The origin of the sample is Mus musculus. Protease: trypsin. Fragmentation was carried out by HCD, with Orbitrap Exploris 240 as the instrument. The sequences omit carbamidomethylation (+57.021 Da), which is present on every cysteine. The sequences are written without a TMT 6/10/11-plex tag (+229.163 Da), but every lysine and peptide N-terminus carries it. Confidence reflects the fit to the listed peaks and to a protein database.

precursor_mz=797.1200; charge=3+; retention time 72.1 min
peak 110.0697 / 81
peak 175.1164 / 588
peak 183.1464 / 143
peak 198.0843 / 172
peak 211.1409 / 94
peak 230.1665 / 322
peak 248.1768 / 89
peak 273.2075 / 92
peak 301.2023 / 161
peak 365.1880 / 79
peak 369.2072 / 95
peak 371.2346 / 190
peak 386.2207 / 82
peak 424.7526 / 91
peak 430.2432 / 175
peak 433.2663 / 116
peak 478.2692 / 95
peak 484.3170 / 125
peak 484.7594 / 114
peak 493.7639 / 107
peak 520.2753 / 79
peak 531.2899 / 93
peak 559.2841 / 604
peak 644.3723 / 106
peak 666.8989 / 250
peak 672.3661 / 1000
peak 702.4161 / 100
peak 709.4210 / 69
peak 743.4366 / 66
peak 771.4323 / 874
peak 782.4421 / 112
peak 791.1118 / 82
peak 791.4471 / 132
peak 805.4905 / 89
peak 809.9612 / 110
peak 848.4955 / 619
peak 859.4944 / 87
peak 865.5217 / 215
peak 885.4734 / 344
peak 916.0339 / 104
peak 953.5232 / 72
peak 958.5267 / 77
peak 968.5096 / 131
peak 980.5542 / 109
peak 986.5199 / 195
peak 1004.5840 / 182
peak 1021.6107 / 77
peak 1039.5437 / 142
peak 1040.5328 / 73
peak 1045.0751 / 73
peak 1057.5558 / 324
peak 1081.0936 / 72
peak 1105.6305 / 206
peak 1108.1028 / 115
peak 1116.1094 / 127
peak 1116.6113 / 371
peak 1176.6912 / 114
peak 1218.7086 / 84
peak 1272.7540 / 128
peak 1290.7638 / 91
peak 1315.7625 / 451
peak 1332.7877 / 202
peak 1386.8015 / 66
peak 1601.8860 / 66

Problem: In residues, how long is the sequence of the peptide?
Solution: 20 residues long.

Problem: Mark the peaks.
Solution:
| m/z | ion |
|---|---|
| 175.12 | y1 +R |
| 371.23 | y3 +PV |
| 484.32 | y4 +I |
| 865.52 | y7 +PQR |
| 433.27 | y7^2+ |
| 1021.61 | y9 +GV |
| 1332.79 | y12 +PLT |
| 666.90 | y12^2+ |
| 702.42 | y13^2+ +A |
| 809.96 | y15^2+ +NT |
| 859.49 | y16^2+ +V |
| 916.03 | y17^2+ +L |
| 980.55 | y18^2+ +E |
| 1045.08 | y19^2+ +E |
| 301.20 | b1 +A |
| 430.24 | b2 +E |
| 559.28 | b3 +E |
| 672.37 | b4 +L |
| 771.43 | b5 +V |
| 885.47 | b6 +N |
| 986.52 | b7 +T |
| 1057.56 | b8 +A |
| 953.52 | b16^2+ |
| 848.50 | y7-NH3 |
| 424.75 | y7-NH3^2+ |
| 1004.58 | y9-NH3 |
| 1105.63 | y10-NH3 |
| 1218.71 | y11-NH3 |
| 1315.76 | y12-NH3 |
| 1386.80 | y13-NH3 |
| 1601.89 | y15-NH3 |
| 968.51 | b7-H2O |
| 1039.54 | b8-H2O |
| 1040.53 | b8-NH3 |
| 273.21 | a1 |
| 531.29 | a3 |
| 644.37 | a4 |
| 743.44 | a5 |
| 958.53 | a7 |
| 791.11 | prec-H2O^3+ |
| 791.45 | prec-NH3^3+ |
| 183.15 | int PL-CO |
| 211.14 | int PL |
| 369.21 | int PLTG |
| 230.17 | tag ion |

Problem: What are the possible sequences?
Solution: AEELVNTAPLTGVPQRIPVR
Posterior probability: 0.99
Also possible: none close

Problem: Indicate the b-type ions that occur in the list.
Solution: b1, b2, b3, b4, b5, b6, b7, b8 and b16.

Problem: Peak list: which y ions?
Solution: y1, y3, y4, y7, y9, y12, y13, y15, y16, y17, y18 and y19.